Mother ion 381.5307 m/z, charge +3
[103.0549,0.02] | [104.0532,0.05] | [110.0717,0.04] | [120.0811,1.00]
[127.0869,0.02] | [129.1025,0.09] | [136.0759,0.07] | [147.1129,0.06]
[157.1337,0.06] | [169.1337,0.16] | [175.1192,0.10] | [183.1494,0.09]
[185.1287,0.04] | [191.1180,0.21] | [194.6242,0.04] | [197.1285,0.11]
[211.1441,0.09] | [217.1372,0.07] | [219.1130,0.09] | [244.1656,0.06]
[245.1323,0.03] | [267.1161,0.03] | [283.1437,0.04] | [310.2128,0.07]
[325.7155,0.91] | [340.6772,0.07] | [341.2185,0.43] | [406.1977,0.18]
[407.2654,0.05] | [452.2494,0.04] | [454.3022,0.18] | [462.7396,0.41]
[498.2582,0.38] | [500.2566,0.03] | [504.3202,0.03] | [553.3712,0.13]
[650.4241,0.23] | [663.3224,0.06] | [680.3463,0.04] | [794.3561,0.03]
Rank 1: FALMYEGRR
Est. probability: 99%
Could also be: none close
Mods: none | Monoisotopic mass: 1141.5702 Da | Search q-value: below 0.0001 | Precursor neutral mass: 1141.570 Da | Order not fixed by the main ion series: Y5-E6, G7-R8
Peak assignments:
imm(F): 120.0811
y7 2+: 462.7396
y8 2+: 498.2582
a2: 191.1180
y6 2+: 406.1977
y1: 175.1192
b2: 219.1130
y5 2+: 340.6772
imm(Y): 136.0759
internal-LM-CO: 217.1372
y5-NH3: 663.3224
internal-AL-CO: 157.1337
imm(M): 104.0532
internal-AL: 185.1287
y5: 680.3463
y3 2+: 194.6242
b7-H2O: 794.3561
y4-NH3: 500.2566
internal-LM: 245.1323
Further peaks fit a co-eluting peptide: LPVLPPK/2 at m/z 382.26, with y1 147.1129, b2 211.1441, y2 244.1656, b3 310.2128, y3 341.2185, y4 454.3022, y5 553.3712, y6 650.4241

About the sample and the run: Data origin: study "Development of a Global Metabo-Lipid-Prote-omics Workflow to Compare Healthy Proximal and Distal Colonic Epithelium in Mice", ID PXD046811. Origin (species): Mus musculus. Sample details: genotype: wild type; health: healthy. Enzymatic digestion was performed using trypsin. The spectra come from Q Exactive HF-X, and fragmentation was by HCD.